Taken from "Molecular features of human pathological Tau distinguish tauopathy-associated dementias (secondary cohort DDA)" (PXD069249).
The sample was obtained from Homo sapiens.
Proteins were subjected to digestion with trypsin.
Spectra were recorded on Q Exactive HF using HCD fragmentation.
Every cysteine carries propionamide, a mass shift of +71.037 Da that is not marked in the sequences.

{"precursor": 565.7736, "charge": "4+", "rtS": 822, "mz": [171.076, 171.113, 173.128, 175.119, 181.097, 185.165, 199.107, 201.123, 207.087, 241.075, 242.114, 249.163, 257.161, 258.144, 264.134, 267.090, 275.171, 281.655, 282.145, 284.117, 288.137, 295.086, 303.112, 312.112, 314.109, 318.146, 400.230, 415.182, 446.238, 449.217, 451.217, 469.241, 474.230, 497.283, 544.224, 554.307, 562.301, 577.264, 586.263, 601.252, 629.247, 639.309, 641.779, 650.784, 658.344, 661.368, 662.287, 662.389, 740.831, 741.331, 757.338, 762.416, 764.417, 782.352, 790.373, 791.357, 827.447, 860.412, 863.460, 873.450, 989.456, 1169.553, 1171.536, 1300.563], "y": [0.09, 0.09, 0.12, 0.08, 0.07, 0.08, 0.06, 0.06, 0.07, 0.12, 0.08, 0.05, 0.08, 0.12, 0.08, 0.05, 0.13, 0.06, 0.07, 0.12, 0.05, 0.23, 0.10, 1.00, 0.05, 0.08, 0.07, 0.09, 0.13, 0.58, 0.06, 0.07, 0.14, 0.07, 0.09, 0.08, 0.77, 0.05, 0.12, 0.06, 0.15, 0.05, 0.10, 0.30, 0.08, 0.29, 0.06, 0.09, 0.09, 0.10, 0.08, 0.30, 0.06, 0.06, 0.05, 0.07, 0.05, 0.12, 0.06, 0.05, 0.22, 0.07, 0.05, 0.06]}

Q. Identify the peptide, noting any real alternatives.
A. CHPGYKPTTDEPTTVICQK
Confidence: very high, 99%

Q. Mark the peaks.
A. y2 +QK = 275.171 | y3 +C = 449.217 | y4 +I = 562.301 | y4(2+) = 281.655 | y5 +V = 661.368 | y6 +T = 762.416 | y7 +T = 863.460 | b2 +CH = 312.112 | b5 +PGY = 629.247 | b6 +K = 757.338 | b10(2+) = 586.263 | b11 +E = 1300.563 | b11(2+) = 650.784 | y2-H2O = 257.161 | y2-NH3 = 258.144 | b10-H2O(2+) = 577.264 | b11-H2O(2+) = 641.779 | b13-H2O(2+) = 740.831 | b14-H2O(2+) = 791.357 | a2 = 284.117 | a5 = 601.252 | internal-PT-CO = 171.113 | internal-TV-CO = 173.128 | internal-PT-H2O = 181.097 | internal-PT = 199.107 | internal-TV = 201.123 | internal-IC = 288.137 | internal-CQ = 303.112 | internal-PGY = 318.146 | internal-PTTD = 415.182 | internal-PGYK = 446.238 | internal-PTTDE = 544.224 | b13-H2O(2+) iso1 = 741.331